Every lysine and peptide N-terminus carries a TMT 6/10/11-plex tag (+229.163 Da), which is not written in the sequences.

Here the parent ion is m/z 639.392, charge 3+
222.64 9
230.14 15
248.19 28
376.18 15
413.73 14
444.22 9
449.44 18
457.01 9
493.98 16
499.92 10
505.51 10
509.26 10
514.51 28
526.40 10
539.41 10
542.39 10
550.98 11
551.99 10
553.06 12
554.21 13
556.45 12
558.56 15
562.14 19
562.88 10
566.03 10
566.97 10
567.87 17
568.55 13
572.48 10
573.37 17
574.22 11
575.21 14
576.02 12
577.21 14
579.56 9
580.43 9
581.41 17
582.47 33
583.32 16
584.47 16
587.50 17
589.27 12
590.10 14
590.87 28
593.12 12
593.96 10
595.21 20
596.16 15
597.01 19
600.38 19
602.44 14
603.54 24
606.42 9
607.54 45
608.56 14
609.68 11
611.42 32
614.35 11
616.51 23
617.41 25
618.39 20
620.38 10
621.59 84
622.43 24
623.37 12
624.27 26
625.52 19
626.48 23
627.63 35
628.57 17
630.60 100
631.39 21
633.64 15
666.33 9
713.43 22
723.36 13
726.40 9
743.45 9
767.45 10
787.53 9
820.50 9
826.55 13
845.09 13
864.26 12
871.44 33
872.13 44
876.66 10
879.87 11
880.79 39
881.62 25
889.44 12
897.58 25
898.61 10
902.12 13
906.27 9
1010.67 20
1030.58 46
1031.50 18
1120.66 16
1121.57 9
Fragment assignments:
444.22  y3 or a2
573.37  y4
582.47  b3-H2O
583.32  b3-H2O M+1
587.50  b8++
600.38  b3
602.44  y10++
633.64  p-H2O+++
713.43  b4
743.45  y6
787.53  y13++
826.55  b5
871.44  b13++
897.58  b6
898.61  b6 M+1
1010.67  b7
Peptide: LEQLLALYVAEIRR [very strong]
PTMs: only the fixed ones
Molecular formula: C85[13C]4H151N22[15N]O23
Share of listed intensity explained: 16%
Bonds covered: 9 of 13
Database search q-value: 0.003
Taxon: Homo sapiens
Measured neutral mass: 1915.154 Da
Residues whose order the peaks leave open: E2-Q3, V9-A10, E11-R13

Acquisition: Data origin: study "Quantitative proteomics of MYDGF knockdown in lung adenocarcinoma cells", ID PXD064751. The sample is from Homo sapiens. Proteins were digested with trypsin. Acquisition: CID on Orbitrap Fusion Lumos. Fragment masses are of low resolution, good to about 0.5 m/z.